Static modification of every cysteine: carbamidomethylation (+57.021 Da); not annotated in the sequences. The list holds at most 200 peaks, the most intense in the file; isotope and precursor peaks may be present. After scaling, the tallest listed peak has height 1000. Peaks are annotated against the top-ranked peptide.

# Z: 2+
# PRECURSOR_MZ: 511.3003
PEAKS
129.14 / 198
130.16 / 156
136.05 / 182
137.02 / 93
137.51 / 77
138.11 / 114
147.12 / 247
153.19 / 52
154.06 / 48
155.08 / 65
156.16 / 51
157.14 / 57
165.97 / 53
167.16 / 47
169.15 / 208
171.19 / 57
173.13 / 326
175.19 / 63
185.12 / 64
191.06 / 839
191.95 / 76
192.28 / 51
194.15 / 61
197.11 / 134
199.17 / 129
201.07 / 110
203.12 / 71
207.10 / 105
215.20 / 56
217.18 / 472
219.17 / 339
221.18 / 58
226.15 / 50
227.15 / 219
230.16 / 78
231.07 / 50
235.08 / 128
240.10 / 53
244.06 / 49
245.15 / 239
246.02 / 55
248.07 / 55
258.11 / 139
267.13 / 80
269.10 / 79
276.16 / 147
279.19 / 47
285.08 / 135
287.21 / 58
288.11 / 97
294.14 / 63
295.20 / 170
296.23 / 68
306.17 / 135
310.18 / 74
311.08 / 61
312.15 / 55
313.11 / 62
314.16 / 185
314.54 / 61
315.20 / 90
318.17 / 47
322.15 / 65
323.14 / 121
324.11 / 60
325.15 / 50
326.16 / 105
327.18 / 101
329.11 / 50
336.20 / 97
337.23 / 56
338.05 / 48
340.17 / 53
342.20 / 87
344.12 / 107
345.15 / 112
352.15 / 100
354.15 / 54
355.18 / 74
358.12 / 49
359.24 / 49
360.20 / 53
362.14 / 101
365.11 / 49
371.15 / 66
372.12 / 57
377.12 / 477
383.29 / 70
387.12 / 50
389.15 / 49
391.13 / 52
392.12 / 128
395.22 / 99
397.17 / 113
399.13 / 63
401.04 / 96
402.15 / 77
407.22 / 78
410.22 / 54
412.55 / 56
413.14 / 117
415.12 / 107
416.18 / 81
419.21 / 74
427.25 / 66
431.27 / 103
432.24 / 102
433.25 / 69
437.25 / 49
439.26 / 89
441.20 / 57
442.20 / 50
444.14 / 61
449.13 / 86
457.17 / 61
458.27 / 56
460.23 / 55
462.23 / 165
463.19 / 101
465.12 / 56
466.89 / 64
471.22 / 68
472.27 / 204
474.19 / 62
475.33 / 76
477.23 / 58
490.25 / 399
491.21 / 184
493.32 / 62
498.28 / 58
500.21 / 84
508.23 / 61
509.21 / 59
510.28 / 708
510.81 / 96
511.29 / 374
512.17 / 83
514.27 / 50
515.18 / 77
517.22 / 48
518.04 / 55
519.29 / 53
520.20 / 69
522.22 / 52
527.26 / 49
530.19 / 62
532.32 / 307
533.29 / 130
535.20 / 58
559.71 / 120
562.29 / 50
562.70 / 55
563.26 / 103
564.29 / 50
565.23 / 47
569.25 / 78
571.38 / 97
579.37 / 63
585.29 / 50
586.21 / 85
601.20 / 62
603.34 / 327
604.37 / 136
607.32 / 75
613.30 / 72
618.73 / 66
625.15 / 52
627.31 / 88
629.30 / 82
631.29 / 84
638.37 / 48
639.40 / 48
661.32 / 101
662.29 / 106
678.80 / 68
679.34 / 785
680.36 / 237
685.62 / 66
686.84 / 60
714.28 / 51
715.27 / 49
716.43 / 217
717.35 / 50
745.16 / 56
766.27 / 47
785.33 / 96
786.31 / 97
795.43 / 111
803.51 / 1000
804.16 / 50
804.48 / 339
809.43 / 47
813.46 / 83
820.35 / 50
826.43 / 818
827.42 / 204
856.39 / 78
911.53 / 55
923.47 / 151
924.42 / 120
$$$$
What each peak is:
129.14: y(1)-H2O
147.12: y(1)
191.06: a(2)
201.07: b(2)-H2O
219.17: b(2)
258.11: y(2)-H2O
276.16: y(2)
288.11: b(3)-H2O
306.17: b(3)
377.12: y(3)
419.21: b(4)
472.27: y(4)-H2O
490.25: y(4)
514.27: b(5)-H2O
532.32: b(5)
533.29: b(5) M+1
603.34: y(5)
604.37: y(5) M+1
716.43: y(6)
717.35: y(6) M+1
803.51: y(7)
Assignment: AFSLILTEK
Certainty: 99%
Modifications: none
Mass error: +0.5 ppm
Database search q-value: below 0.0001
Source protein: oligopeptidase A (Tery_4649, Q10VV5)
Residues: 182-190
Protein's organism: Trichodesmium erythraeum
Precursor neutral mass: 1020.586 Da
Stretches of unproven order: A1-F2

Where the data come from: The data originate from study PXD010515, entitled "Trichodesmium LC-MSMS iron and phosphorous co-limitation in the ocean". The sample is from Trichodesmium erythraeum IMS101. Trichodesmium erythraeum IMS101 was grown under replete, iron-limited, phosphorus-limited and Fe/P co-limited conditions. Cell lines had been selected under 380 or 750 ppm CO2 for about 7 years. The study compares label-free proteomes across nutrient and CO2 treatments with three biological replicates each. Sample conditions: strain: IMS101. The digesting enzyme was trypsin. Acquisition instrument: Orbitrap Fusion. Fragments were measured at unit resolution, so match them within 0.5 m/z.